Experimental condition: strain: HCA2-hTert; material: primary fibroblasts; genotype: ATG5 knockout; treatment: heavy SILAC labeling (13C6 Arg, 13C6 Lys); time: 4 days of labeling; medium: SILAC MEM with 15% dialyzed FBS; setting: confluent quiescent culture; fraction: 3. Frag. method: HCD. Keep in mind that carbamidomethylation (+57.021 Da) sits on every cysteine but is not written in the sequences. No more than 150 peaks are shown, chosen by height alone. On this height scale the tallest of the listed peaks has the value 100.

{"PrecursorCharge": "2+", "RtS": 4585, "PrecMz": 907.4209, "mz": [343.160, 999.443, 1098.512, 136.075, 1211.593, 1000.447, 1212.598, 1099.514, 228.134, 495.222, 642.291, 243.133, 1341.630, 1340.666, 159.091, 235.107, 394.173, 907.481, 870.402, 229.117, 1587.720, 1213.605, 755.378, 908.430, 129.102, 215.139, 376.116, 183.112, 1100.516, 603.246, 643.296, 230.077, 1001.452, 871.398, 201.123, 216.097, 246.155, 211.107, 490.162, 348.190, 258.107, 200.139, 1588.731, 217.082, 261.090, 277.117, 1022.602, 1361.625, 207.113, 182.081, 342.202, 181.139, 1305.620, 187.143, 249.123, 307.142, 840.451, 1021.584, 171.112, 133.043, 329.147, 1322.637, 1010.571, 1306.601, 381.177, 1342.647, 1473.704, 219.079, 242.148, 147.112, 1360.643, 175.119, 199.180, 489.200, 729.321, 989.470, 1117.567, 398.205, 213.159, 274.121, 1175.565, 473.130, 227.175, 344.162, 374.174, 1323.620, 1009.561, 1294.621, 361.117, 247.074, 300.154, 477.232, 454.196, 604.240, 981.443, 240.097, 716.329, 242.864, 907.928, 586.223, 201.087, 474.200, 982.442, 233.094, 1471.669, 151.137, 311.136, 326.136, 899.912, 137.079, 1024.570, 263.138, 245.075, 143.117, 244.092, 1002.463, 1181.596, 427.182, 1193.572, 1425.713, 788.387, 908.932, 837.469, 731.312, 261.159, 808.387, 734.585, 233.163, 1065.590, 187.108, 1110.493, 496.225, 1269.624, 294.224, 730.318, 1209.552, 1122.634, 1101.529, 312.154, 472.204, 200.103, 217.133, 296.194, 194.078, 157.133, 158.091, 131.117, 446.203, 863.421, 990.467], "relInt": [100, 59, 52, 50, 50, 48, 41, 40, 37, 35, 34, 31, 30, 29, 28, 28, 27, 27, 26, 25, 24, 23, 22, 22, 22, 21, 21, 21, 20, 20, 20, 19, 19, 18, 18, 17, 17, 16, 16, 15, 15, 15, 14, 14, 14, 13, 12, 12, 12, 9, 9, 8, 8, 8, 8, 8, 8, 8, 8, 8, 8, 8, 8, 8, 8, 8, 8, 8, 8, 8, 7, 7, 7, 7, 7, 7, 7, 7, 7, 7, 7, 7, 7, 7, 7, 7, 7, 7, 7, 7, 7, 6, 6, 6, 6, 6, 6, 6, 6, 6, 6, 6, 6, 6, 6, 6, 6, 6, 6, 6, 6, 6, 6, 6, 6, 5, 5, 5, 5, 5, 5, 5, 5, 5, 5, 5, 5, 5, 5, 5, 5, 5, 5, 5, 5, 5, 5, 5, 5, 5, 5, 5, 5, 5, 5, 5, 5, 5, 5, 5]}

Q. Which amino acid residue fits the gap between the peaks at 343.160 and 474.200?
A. gap=131.040; residue=methionine (M); residue mass=131.040

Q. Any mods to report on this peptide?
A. No, nothing to report.

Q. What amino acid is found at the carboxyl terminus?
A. Lysine, symbol K.

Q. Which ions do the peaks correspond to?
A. 129.102: y1-H2O; 133.043: immonium C(cam); 147.112: y1; 200.139: a2; 201.123: int(VE-CO); 211.107: b2-NH3; 213.159: int(LV); 215.139: int(EL-CO); 217.082: int(ED-CO); 219.079: int(DM-CO); 228.134: b2; 229.117: int(VE); 230.077: int(ND); 233.094: int(ME-CO); 233.163: int(IF-CO); 243.133: int(EL); 245.075: int(ED); 247.074: int(DM); 249.123: int(FT); 261.090: int(ME); 261.159: int(IF); 307.142: y2; 326.136: b3-NH3; 342.202: int(ELV); 343.160: b3; 344.162: b3 13C; 361.117: int(NDM); 374.174: int(MEL); 376.116: int(DME); 394.173: y3; 446.203: a4; 474.200: b4; 477.232: int(DIFT); 489.200: int(DMEL); 490.162: int(NDME); 495.222: y4; 496.225: y4 13C; 586.223: b5-NH3; 603.246: b5; 642.291: y5; 643.296: y5 13C; 716.329: b6; 755.378: y6; 870.402: y7; 871.398: y7 13C; 981.443: y8-H2O; 982.442: y8-H2O 13C; 999.443: y8; 1000.447: y8 13C; 1001.452: y8 13C2; 1002.463: y8 13C3; 1098.512: y9; 1099.514: y9 13C; 1100.516: y9 13C2; 1193.572: y10-H2O; 1211.593: y10; 1212.598: y10 13C; 1213.605: y10 13C2; 1322.637: y11-H2O; 1323.620: y11-NH3; 1471.669: y12

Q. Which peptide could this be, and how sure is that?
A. LNDMELVEDIFTSCK
Probability: 99%
Alternatives: none

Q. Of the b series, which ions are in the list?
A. b2, b3, b4, b5 and b6.

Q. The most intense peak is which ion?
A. At m/z 343.160: b3, corresponding to the first 3 residues (LND), charge 1+.

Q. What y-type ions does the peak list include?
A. y1, y2, y3, y4, y5, y6, y7, y8, y9, y10 and y12.